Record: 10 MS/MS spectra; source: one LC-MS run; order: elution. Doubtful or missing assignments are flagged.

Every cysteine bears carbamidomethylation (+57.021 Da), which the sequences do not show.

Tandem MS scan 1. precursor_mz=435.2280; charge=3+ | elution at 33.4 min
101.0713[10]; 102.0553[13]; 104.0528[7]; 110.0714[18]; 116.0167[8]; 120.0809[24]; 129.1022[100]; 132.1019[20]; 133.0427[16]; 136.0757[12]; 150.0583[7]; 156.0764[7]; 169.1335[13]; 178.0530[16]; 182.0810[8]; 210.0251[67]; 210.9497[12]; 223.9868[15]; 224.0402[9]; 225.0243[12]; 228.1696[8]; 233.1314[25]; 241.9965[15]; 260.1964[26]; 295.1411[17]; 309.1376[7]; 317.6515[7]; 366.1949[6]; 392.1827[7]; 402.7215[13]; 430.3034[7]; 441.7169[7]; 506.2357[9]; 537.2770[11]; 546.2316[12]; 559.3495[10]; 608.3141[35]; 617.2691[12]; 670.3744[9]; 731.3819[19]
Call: CGKEAAQEAVKL 99%
Theoretical neutral mass: 1302.6602 Da | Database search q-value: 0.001 | Organism: Homo sapiens | Stretches of unproven order: C1-A5, A9-V10
Assignments:
132.1019  y(1)+
260.1964  y(2)+
430.3034  y(4)+
559.3495  y(5)+
546.2316  b(5)+
617.2691  b(6)+
309.1376  b(6)++
670.3744  y(6)-NH3+
133.0427  a(1)+
101.0713  Imm-Q
102.0553  Imm-E

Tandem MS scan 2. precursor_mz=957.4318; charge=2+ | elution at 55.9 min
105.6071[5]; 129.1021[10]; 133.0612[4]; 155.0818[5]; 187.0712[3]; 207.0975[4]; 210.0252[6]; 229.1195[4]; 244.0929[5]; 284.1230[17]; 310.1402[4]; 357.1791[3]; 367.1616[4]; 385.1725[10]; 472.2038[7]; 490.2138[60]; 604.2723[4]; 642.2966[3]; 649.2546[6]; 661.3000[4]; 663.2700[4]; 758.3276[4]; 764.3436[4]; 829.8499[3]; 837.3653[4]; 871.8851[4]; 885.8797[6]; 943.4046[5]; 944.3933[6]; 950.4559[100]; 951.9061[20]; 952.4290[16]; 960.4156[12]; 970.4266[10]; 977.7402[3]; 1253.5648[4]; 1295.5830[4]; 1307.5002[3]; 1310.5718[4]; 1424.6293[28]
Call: SKECVGPPDPDLEPGETS 90%
Theoretical neutral mass: 1912.8360 Da | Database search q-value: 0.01 | Organism: Homo sapiens | Stretches of unproven order: S1-V5, P7-D9, P10-L12, P14-E16, T17-S18
Assignments:
207.0975  y(2)+
490.2138  y(5)+
1253.5648  y(12)+
1310.5718  y(13)+
604.2723  b(5)+
661.3000  b(6)+
970.4266  b(9)+
1295.5830  b(12)+
1424.6293  b(13)+
472.2038  y(5)-H2O+
952.4290  b(9)-H2O+
284.1230  EPG internal
310.1402  PPD internal
367.1616  GPPD internal
385.1725  PGET internal

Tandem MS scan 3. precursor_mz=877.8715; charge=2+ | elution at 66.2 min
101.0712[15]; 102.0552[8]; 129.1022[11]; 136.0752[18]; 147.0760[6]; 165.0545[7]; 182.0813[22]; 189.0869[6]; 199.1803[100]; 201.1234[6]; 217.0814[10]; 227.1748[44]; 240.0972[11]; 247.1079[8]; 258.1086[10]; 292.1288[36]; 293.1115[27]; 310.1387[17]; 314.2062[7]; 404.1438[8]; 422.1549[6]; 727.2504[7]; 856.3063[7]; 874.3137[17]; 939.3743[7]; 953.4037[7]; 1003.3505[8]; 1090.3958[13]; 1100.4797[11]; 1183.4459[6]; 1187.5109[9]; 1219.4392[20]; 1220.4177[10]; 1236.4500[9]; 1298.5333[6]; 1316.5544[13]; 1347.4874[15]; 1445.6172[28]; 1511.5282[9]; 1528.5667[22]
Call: LLSEEEDHFSEEQY 99%
Theoretical neutral mass: 1753.7319 Da | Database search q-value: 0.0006 | Organism: Homo sapiens | Stretches of unproven order: E6-D7
Assignments:
182.0813  y(1)+
310.1387  y(2)+
939.3743  y(7)+
1183.4459  y(9)+
1528.5667  y(12)+
227.1748  b(2)+
314.2062  b(3)+
953.4037  b(8)+
1100.4797  b(9)+
1187.5109  b(10)+
1316.5544  b(11)+
1445.6172  b(12)+
292.1288  y(2)-H2O+
293.1115  y(2)-NH3+
422.1549  y(3)-NH3+
1511.5282  y(12)-NH3+
1298.5333  b(11)-H2O+
199.1803  a(2)+
189.0869  SE-CO internal
201.1234  LS internal
217.0814  SE internal
240.0972  EQ-H2O internal
258.1086  EQ internal
101.0712  Imm-Q
102.0552  Imm-E
136.0752  Imm-Y

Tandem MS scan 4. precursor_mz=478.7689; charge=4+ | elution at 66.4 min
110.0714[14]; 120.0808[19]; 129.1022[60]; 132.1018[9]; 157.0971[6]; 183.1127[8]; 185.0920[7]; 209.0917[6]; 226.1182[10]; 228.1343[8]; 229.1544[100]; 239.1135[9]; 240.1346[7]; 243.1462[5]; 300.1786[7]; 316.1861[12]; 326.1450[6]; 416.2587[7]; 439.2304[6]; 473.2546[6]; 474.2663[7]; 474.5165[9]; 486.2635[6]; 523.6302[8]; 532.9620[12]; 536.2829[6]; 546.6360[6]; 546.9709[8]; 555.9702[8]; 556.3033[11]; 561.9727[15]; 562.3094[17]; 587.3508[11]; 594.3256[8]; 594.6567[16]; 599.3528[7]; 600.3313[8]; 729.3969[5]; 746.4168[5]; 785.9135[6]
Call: LNKKDLFEEKITHSPL 90%
Theoretical neutral mass: 1911.0466 Da | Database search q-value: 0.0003 | Organism: Homo sapiens | Stretches of unproven order: K3-D5, L6-H13
Assignments:
132.1018  y(1)+
229.1544  y(2)+
316.1861  y(3)+
562.3094  y(14)+++
600.3313  y(15)+++
228.1343  b(2)+
599.3528  b(5)+
300.1786  b(5)++
532.9620  b(13)+++
561.9727  b(14)+++
594.3256  b(15)+++
536.2829  y(5)-H2O+
486.2635  b(8)-NH3++
474.2663  p-H2O++++
474.5165  p-NH3++++
157.0971  SP-CO internal
185.0920  SP internal
239.1135  TH internal
243.1462  NK internal
326.1450  THS internal
439.2304  ITHS internal
110.0714  Imm-H
120.0808  Imm-F
594.6567  b(15)+++ isotope

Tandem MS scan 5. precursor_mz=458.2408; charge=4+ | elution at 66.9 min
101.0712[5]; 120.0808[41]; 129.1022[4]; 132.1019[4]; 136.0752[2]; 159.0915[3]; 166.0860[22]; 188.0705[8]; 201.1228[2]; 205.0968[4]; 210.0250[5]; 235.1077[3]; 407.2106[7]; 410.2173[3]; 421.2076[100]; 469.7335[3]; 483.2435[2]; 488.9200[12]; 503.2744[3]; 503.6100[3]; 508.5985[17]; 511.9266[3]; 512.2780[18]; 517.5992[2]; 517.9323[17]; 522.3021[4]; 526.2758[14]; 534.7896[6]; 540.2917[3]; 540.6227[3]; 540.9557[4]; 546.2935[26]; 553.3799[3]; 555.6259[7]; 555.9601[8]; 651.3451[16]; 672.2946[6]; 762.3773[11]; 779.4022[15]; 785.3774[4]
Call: ERMGRGPGPLQERSLF 99%
Theoretical neutral mass: 1828.9366 Da | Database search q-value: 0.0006 | Organism: Homo sapiens | Stretches of unproven order: E1-G8
Assignments:
166.0860  y(1)+
522.3021  y(4)+
651.3451  y(5)+
779.4022  y(6)+
421.2076  b(8)++
469.7335  b(9)++
526.2758  b(10)++
488.9200  b(13)+++
517.9323  b(14)+++
555.6259  b(15)+++
762.3773  y(6)-NH3+
201.1228  SL internal
101.0712  Imm-Q
120.0808  Imm-F
555.9601  b(15)+++ isotope

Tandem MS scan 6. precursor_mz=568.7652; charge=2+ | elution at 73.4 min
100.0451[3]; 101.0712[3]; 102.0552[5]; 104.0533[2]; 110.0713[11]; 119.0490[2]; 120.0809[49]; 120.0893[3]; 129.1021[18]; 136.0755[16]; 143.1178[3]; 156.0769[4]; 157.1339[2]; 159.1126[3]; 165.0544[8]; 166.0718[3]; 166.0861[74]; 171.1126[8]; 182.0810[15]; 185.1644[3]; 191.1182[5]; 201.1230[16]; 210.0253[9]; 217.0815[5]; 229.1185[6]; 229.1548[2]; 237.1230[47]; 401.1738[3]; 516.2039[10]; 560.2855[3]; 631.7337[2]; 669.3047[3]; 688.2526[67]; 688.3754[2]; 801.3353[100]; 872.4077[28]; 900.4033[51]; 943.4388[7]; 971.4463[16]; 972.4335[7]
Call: RDEDGDLVAF 99%
Theoretical neutral mass: 1135.5146 Da | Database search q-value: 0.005 | Organism: Homo sapiens | Stretches of unproven order: R1-E3, G5-D6
Assignments:
166.0861  y(1)+
237.1230  y(2)+
401.1738  b(3)+
516.2039  b(4)+
688.2526  b(6)+
801.3353  b(7)+
900.4033  b(8)+
971.4463  b(9)+
872.4077  a(8)+
143.1178  VA-CO internal
171.1126  VA internal
201.1230  DL-CO internal
229.1185  DL internal
102.0552  Imm-E
120.0809  Imm-F

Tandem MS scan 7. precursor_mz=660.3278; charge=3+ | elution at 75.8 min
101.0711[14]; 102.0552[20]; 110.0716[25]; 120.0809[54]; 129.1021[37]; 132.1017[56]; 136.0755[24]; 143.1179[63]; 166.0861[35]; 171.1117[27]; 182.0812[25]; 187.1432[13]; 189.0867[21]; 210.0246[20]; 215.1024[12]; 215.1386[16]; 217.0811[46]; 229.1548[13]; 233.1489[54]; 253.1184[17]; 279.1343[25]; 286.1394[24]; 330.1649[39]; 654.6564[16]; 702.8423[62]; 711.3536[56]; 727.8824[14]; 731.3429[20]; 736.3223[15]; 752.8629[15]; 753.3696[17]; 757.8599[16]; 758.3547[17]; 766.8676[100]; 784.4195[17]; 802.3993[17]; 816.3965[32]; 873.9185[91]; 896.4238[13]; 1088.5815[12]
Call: AVDFEKRIEGSGDQVDTL 90%
Theoretical neutral mass: 1977.9643 Da | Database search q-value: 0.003 | Organism: Homo sapiens | Stretches of unproven order: A1-V2, F4-E9, G10-D13
Assignments:
132.1017  y(1)+
233.1489  y(2)+
171.1117  b(2)+
286.1394  b(3)+
1088.5815  b(9)+
702.8423  b(13)++
766.8676  b(14)++
816.3965  b(15)++
873.9185  b(16)++
215.1386  y(2)-H2O+
330.1649  y(3)-H2O+
896.4238  y(16)-NH3++
757.8599  b(14)-H2O++
758.3547  b(14)-NH3++
143.1179  a(2)+
654.6564  p-NH3+++
189.0867  DT-CO internal
215.1024  VD internal
217.0811  DT internal
101.0711  Imm-Q
102.0552  Imm-E
120.0809  Imm-F

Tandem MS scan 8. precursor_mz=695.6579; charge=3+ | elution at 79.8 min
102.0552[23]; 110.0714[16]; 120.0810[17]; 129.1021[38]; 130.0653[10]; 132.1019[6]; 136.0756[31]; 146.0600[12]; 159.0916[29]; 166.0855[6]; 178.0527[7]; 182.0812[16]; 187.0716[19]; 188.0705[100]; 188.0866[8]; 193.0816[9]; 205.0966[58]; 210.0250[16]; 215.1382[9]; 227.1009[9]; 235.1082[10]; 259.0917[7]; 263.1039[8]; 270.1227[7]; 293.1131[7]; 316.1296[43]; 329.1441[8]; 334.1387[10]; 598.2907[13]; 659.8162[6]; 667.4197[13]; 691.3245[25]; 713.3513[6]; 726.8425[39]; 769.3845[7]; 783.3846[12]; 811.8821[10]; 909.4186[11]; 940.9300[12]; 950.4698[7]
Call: YEKRM[Oxidation]ATEVAADALGEEW 90%
Theoretical neutral mass: 2083.9521 Da | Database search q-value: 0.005 | Organism: Homo sapiens | Stretches of unproven order: Y1-E2, K3-A10, A11-D12
Assignments:
205.0966  y(1)+
334.1387  y(2)+
293.1131  b(2)+
598.2907  b(10)++
691.3245  b(12)++
726.8425  b(13)++
783.3846  b(14)++
811.8821  b(15)++
940.9300  b(17)++
316.1296  y(2)-H2O+
187.0716  AD internal
259.0917  EE internal
329.1441  AADA internal
102.0552  Imm-E
136.0756  Imm-Y
159.0916  Imm-W

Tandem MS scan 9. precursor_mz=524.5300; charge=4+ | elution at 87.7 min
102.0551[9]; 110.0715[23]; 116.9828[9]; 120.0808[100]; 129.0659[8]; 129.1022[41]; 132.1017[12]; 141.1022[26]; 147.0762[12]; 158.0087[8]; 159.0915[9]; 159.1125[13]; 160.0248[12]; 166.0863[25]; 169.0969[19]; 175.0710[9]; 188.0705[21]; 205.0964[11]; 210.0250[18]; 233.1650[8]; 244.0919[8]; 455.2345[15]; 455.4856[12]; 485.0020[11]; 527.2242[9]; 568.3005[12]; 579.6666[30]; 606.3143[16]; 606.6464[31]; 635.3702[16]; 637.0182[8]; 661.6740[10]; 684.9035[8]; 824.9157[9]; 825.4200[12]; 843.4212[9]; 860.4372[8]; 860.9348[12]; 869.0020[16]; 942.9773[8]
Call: IPAGWDNEKKIAILHENF 60%
Assignments:
166.0863  y(1)+
843.4212  y(7)+
942.9773  y(16)++
825.4200  y(7)-H2O+
527.2242  PAGWD internal
102.0551  Imm-E
110.0715  Imm-H
120.0808  Imm-F
159.0915  Imm-W

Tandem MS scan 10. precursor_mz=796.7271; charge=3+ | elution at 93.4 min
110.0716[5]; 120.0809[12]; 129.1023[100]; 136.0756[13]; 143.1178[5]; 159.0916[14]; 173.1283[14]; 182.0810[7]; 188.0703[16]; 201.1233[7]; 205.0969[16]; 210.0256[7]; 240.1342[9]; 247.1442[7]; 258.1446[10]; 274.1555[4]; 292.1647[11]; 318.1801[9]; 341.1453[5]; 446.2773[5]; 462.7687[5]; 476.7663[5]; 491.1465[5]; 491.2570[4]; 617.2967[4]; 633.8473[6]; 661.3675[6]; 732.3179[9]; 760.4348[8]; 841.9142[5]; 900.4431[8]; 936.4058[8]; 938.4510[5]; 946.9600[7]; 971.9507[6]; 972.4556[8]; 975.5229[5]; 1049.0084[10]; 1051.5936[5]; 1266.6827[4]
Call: KYPIEHGIITNWDDMEKIW 90%
Theoretical neutral mass: 2387.1620 Da | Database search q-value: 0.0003 | Stretches of unproven order: K1-Y2, P3-I9, T10-N11, M15-E16
Assignments:
205.0969  y(1)+
318.1801  y(2)+
446.2773  y(3)+
936.4058  y(7)+
1049.0084  y(17)++
292.1647  b(2)+
1051.5936  b(9)+
1266.6827  b(11)+
633.8473  b(11)++
841.9142  b(14)++
971.9507  b(16)++
274.1555  b(2)-H2O+
491.1465  DDME internal
110.0716  Imm-H
136.0756  Imm-Y
159.0916  Imm-W
972.4556  b(16)++ isotope

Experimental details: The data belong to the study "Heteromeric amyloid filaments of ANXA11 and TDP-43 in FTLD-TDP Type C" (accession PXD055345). Sample organism: Homo sapiens. Experimental condition: material: prefrontal cortex, sarkosyl-insoluble filament extract; clinical group: FTLD-TDP type C; extract: sarkosyl-insoluble, chymotrypsin digest; fraction: 1. The proteins underwent chymotrypsin digestion. Mass spectrometer: Q Exactive Plus. Fragmentation method: HCD.